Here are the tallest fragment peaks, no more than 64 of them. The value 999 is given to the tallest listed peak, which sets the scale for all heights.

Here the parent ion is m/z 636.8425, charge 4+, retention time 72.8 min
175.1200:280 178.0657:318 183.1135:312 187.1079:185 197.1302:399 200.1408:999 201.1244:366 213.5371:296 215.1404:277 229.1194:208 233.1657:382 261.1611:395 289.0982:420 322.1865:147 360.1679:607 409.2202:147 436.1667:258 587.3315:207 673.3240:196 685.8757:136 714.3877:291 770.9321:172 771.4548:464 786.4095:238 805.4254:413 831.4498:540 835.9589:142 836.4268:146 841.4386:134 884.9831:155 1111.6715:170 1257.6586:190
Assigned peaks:
* 360.1679 = y3 +HGF
* 587.3315 = y5 +KV
* 1257.6586 = y11
* 685.8757 = y12++ +L
* 714.3877 = y13++ +G
* 770.9321 = y14++ +I
* 884.9831 = y16++ +VE
* 200.1408 = a2
* 436.1667 = internal C(+57.02)QF
Hits:
1. NIC(+57.02)QFLVEIGLAKDDQLKVHGF, good, 90%
Error: +8.0 ppm | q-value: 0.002 | Source protein: Eukaryotic translation initiation factor 1 (EIF1, P41567) | Location: 92-113

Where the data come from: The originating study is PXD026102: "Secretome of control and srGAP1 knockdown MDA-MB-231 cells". Taxon: Homo sapiens. Digestion protease: trypsin. The measurements were made on Q Exactive HF.